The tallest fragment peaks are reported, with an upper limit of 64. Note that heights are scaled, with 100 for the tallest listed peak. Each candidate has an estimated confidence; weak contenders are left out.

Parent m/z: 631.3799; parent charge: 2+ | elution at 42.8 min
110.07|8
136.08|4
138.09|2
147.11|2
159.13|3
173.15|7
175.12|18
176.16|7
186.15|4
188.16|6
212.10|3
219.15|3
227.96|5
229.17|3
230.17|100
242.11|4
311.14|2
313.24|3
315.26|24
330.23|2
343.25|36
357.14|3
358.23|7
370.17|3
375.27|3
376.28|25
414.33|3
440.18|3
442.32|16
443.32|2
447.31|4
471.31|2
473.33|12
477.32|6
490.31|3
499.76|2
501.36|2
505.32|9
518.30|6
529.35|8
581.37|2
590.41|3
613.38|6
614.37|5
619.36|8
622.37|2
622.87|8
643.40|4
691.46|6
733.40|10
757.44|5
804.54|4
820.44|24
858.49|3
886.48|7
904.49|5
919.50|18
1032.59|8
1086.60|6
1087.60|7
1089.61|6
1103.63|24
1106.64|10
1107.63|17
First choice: [TMT6plex]-LVSNNEK[TMT6plex] (99%)
PTMs: a TMT 6/10/11-plex tag on the N-terminus and a TMT 6/10/11-plex tag on K7
Formula: C49[13C]8H98N12[15N]2O17
Monoisotopic mass: 1260.7443 Da
Error: +0.7 ppm
Matched intensity: 55%
Cleavages seen: 6 of 6
Order not fixed by the main ion series: none
Peak labels: y1+ (376.28), y2+ (505.32), y3+ (619.36), y4+ (733.40), y5+ (820.44), y6+ (919.50), b1+ (343.25), b2+ (442.32), b3+ (529.35), b4+ (643.40), b5+ (757.44), b6+ (886.48), a1+ (315.26), a2+ (414.33), a3+ (501.36), a6+ (858.49), prec-H2O++ (622.37), prec-NH3++ (622.87), whole tag (230.17)

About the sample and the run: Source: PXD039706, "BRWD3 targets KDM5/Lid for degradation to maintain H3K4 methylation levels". Origin (species): Drosophila melanogaster. Protein digestion was performed with trypsin. Tandem mass spectra were obtained on Orbitrap Fusion by means of HCD fragmentation.